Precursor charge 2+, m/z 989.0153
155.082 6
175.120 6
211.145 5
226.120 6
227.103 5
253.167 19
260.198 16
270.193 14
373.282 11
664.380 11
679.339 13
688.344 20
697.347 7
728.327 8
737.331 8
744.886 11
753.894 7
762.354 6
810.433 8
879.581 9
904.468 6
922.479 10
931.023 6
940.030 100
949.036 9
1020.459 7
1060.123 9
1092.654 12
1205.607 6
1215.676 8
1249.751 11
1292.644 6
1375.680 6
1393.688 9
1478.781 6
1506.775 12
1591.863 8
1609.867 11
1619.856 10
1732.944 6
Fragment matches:
y2: 260.198
y3: 373.282
y11: 1215.676
b2: 270.193
b6: 762.354
b9: 1020.459
y15-H3PO4: 1609.867
b2-NH3: 253.167
b6-H3PO4: 664.380
b9-H3PO4: 922.479
b11-H3PO4: 1205.607
b12-H3PO4: 1292.644
b13-H3PO4: 1393.688
b13-H3PO4²⁺: 697.347
b13-H2O²⁺: 737.331
b14-H3PO4: 1506.775
b14-H3PO4²⁺: 753.894
b15-H3PO4: 1619.856
b15-H3PO4²⁺: 810.433
b16-H3PO4: 1732.944
precursor-H3PO4²⁺: 940.030
internal PL: 211.145
Peptide call: IRPLS[+79.9663]DGNSPWSTILIK
Estimated confidence: very likely, 95%
Next best: none
Elemental formula: C86H142N23O28P | Precursor mass error: +1.4 ppm | Explained intensity: 65%

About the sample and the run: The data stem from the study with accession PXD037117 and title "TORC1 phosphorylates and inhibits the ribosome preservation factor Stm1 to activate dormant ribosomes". Organisms in this study: Saccharomyces cerevisiae and Homo sapiens. Instrument: Orbitrap Fusion Lumos.